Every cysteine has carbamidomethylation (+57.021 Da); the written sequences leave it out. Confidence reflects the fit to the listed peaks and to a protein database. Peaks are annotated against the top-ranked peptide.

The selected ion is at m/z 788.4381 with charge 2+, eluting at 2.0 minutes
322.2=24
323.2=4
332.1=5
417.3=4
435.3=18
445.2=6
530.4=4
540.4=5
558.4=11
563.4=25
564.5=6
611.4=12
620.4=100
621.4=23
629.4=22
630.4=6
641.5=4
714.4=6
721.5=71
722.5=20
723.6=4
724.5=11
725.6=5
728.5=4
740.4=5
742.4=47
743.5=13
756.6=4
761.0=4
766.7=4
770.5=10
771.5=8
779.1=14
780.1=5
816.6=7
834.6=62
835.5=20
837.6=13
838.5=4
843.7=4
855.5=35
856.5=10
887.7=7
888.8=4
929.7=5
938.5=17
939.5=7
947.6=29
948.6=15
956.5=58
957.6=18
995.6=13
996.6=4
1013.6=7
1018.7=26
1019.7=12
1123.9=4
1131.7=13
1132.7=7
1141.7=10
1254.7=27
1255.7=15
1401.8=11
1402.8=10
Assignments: 322.2: y2, 435.3: y3, 563.4: y4, 620.4: y5, 721.5: y6, 834.6: y7, 947.6: y8, 1018.7: y9, 1131.7: y10, 332.1: b3, 445.2: b4, 558.4: b5, 629.4: b6, 742.4: b7, 855.5: b8, 956.5: b9, 1013.6: b10, 1141.7: b11, 1254.7: b12, 1401.8: b13, 816.6: y7-H2O, 929.7: y8-H2O, 540.4: b5-H2O, 611.4: b6-H2O, 724.5: b7-H2O, 837.6: b8-H2O, 938.5: b9-H2O, 995.6: b10-H2O, 530.4: a5, 714.4: a7, 564.5: y4 isotope, 621.4: y5 isotope, 630.4: b6 isotope, 722.5: y6 isotope, 725.6: b7-H2O isotope, 743.5: b7 isotope, 835.5: y7 isotope, 856.5: b8 isotope, 939.5: b9-H2O isotope, 948.6: y8 isotope, 957.6: b9 isotope, 996.6: b10-H2O isotope, 1019.7: y9 isotope, 1132.7: y10 isotope, 1255.7: b12 isotope, 1402.8: b13 isotope
Assignment: TDDILAILTGQLFR (0.99)
Theoretical neutral mass: 1574.8668 Da; Share of listed intensity explained: 90%; Bonds covered: 11 of 13; Observed mass: 1574.862 Da

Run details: The protease here was trypsin. Tandem mass spectra were obtained on LTQ Orbitrap Velos. The fragment scans are low resolution (about ±0.5 m/z).